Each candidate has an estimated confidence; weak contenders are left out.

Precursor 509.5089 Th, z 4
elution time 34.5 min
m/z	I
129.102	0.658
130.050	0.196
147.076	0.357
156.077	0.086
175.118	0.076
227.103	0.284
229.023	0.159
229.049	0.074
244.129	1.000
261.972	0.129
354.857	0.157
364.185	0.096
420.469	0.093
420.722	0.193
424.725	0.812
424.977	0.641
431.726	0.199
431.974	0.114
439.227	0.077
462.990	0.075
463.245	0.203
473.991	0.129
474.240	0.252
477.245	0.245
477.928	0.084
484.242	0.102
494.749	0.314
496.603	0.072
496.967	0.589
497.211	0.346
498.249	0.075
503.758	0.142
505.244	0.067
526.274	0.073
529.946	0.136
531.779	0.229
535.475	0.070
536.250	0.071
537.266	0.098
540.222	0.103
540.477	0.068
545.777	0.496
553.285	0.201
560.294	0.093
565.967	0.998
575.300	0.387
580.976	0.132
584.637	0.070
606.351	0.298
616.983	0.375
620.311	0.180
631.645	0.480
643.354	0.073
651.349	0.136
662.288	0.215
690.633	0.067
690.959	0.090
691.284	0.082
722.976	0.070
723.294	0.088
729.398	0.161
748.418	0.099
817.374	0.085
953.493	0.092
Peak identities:
  175.118 y1 +R
  620.311 y5
  748.418 y6 +K
  439.227 y7 2+ +E
  503.758 y8 2+ +E
  553.285 y9 2+ +V
  129.102 b2 2+ +KK
  244.129 b4 2+ +DD
  817.374 b7 +ESN
  494.749 y8-H2O 2+
  505.244 parent-NH3 4+
Sequence: KKDDESNLVEEKSNMIR - 99%
Modified residues: none
Molecular formula: C83H143N25O32S
Monoisotopic mass: 2034.0052 Da
Error: +0.7 ppm
Explained intensity: 21%
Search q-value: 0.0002
Organism: Homo sapiens
Neutral mass: 2034.006 Da
Residues whose order the peaks leave open: E5-N7, S13-I16

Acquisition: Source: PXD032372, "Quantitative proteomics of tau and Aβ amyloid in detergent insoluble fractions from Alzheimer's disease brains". Species: Homo sapiens. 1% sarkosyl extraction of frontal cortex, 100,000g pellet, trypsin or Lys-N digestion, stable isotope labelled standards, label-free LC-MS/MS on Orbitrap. Sample conditions: material: frontal cortex; clinical group: Alzheimer's disease. Protease for the digest: Lys-N. Acquisition details: instrument Orbitrap Eclipse, fragmentation HCD.